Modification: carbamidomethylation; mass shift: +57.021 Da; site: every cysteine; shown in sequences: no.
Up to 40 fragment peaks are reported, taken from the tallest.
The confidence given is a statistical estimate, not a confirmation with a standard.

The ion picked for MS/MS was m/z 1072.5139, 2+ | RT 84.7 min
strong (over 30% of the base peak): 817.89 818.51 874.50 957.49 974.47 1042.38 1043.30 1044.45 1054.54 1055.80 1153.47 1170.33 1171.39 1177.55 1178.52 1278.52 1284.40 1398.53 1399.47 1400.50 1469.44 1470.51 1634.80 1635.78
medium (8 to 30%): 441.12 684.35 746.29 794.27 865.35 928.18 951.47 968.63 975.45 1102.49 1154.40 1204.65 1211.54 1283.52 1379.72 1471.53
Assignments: y3 +FFK (441.12); y5 +DQ (684.35); y7 +DE (928.18); y8 +N (1042.38); y9 +Q (1170.33); y10 +L (1283.52); y11 +D (1398.53); y12 +A (1469.44); b7 (746.29); b9 +DL (974.47); b10 +Q (1102.49); b9 13C (975.45); y8 13C (1043.30); y9 13C (1171.39)
Possible identities: {"VFEVSLADLQNDEDQFFK": "90%"}
Modified residues: none | Molecular formula: C97H142N22O33 | Share of listed intensity explained: 32% | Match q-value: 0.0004

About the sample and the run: Protein digestion was performed with trypsin. Fragmentation was done with CID. Fragment tolerance: 0.5 m/z.